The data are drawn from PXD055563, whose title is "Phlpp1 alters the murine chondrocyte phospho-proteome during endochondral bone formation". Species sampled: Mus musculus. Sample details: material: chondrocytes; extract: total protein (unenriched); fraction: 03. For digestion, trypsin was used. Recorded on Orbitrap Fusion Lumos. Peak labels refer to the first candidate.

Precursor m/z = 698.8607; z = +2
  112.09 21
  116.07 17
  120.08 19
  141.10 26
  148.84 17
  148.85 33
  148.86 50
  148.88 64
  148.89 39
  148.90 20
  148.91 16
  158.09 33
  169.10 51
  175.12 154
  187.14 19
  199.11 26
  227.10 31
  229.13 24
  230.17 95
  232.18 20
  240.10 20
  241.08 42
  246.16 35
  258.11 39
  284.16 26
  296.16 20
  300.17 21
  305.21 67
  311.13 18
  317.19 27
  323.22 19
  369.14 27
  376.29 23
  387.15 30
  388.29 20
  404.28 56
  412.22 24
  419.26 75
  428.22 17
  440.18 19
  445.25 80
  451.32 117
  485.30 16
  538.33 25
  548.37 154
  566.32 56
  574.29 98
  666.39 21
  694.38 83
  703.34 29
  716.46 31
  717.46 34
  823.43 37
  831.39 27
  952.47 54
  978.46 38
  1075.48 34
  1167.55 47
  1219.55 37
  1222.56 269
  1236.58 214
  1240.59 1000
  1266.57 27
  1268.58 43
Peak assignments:
112.09: R-NH3 immonium
120.08: F immonium
158.09: y1-NH3
175.12: y1
229.13: y2-NH3
246.16: y2
300.17: y3-NH3
305.21: whole tag
317.19: y3
369.14: int. QEE-H2O
387.15: int. QEE
419.26: b1
428.22: y4-NH3
445.25: y4
538.33: a2
566.32: b2
574.29: y5
666.39: a3
694.38: b3
703.34: y6
823.43: b4
831.39: y7
952.47: b5
978.46: y8
Putative IDs:
  (+304.21)-NFQEEQAAR - 0.99
Calculated mass: 1395.7067 Da | Precursor error: +0.1 ppm | Share of listed intensity explained: 28% | Cleavages seen: 8 of 8 | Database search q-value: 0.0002 | Protein match: Ras and Rab interactor 2 (Rin2, Q9D684) | Location: 759-767